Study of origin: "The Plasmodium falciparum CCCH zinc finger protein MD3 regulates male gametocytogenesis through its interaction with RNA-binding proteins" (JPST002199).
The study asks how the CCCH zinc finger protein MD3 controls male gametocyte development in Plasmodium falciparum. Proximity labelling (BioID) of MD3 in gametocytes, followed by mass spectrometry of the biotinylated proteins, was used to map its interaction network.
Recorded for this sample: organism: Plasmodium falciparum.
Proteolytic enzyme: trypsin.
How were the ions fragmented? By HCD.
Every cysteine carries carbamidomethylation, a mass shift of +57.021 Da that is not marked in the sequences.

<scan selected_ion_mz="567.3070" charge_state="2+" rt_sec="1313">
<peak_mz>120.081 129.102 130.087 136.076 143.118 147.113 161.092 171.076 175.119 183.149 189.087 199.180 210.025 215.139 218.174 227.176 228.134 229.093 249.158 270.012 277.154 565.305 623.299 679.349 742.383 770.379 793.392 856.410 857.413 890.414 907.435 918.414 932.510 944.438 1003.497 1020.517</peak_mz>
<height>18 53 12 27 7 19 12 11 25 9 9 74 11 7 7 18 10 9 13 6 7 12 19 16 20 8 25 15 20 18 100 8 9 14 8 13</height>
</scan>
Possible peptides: {"IINNNYNIR": 0.99}
Modifications: none; Chemical formula: C49H80N16O15; Calculated mass: 1132.5989 Da; Intensity explained: 53%; Precursor neutral mass: 1132.599 Da; Order taken from the database: Y6-I8
Assigned peaks:
| m/z | ion |
|---|---|
| 175.119 | y1 |
| 565.305 | y4 |
| 679.349 | y5 |
| 793.392 | y6 |
| 907.435 | y7 |
| 1020.517 | y8 |
| 227.176 | b2 |
| 890.414 | y7-NH3 |
| 1003.497 | y8-NH3 |
| 199.180 | a2 |
| 228.134 | int(IN) |
| 229.093 | int(NN) |
| 136.076 | imm. Y |